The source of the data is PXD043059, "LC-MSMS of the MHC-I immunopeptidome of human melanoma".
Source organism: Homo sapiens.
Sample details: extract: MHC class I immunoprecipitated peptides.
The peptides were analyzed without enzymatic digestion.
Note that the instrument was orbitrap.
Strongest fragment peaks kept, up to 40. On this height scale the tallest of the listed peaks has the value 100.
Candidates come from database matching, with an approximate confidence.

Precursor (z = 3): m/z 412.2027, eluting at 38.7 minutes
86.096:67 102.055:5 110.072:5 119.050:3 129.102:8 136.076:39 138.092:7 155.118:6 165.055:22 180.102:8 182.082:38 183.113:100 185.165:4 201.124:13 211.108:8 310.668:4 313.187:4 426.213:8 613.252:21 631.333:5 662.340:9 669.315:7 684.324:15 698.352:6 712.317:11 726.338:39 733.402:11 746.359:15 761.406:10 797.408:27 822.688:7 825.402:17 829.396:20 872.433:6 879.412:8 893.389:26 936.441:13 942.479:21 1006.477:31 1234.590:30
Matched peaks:
y1+ +Y	182.082
y5+	631.333
y6+ +D	746.359
y7+ +M[Oxidation]	893.389
y8+ +I	1006.477
y7-CH4SO+	829.396
y8-CH4SO+	942.479
b2-H2O+	211.108
b7-H2O+	879.412
b8-H2O+	936.441
a1+	102.055
a2+	201.124
precursor+	1234.590
imm L/I	86.096
imm H	110.072
imm Y	136.076
Potential peptides:
#1 EVIM[Oxidation]DRHGVY: high, 99%
Calculated monoisotopic mass: 1233.5812 Da; Mass error: +4.1 ppm; Matched intensity: 49%; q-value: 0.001; Taxon: Homo sapiens